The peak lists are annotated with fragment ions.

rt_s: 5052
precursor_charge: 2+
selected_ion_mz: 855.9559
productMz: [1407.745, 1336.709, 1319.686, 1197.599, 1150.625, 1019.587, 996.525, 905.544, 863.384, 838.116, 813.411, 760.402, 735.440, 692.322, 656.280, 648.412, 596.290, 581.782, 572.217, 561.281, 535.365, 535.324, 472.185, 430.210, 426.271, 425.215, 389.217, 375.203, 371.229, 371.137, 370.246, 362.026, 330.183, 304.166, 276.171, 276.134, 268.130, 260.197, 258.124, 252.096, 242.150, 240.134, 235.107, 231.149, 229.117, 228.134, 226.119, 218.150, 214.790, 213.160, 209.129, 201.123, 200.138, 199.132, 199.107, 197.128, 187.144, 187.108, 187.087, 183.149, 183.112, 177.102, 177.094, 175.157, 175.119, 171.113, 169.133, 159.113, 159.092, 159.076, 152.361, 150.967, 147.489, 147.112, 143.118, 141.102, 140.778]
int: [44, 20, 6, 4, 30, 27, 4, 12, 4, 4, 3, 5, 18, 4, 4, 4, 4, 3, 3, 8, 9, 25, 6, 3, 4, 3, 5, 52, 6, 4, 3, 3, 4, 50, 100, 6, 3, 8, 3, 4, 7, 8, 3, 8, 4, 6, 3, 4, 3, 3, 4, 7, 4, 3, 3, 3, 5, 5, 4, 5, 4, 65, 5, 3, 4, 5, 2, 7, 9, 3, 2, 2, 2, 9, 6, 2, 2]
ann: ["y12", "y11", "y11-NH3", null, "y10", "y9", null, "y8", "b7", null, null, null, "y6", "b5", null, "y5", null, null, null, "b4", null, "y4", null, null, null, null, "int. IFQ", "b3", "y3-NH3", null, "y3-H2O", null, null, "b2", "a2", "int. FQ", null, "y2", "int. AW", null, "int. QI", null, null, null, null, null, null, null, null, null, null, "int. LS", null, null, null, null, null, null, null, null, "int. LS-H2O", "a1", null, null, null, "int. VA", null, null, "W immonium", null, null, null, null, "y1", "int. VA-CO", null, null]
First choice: [+57.0215]-FVAWMNGLSIFQIK
Chance of being right: 75%

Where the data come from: The sample analysed here came from Drosophila melanogaster. The sample: material: ovary; genotype: transgenic Zucchini-TurboID; treatment: bait: Zucchini-TurboID; extract: streptavidin-enriched biotinylated peptides. Peptides were generated by digestion with trypsin. Which instrument and fragmentation? Orbitrap Eclipse and HCD.